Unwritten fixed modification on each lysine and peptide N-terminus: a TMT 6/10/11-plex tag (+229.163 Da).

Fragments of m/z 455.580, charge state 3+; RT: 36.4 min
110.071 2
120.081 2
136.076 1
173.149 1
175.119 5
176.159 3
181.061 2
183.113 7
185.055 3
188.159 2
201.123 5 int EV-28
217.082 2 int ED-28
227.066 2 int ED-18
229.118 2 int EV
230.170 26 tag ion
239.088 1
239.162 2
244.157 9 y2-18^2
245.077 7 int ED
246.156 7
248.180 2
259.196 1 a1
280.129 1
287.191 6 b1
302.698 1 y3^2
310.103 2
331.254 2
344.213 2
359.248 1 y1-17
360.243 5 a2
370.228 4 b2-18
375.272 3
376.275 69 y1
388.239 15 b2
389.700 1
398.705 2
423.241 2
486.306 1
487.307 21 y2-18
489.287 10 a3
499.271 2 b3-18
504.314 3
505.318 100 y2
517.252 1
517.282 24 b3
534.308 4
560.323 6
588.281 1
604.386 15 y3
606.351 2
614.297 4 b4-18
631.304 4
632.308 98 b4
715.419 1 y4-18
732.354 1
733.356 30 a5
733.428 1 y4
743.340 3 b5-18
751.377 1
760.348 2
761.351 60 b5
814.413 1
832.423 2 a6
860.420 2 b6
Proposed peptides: {"GTEDEVEK": "99%"}
Elemental formula: C52[13C]8H99N11[15N]2O22
Calculated monoisotopic mass: 1363.7237 Da
Explained intensity: 87%
Bonds covered: 7 of 7
Measured neutral mass: 1363.718 Da

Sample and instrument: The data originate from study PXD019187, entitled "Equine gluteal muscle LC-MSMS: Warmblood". The sample derives from Equus caballus. The sample: strain: Warmblood; material: gluteus medius muscle; mixed groups: myofibrillar myopathy and control horses in one TMT10 set; extract: RIPA buffer protein extract, tryptic peptides. The proteins were cleaved with trypsin. The experiment used Q Exactive HF as its mass spectrometer.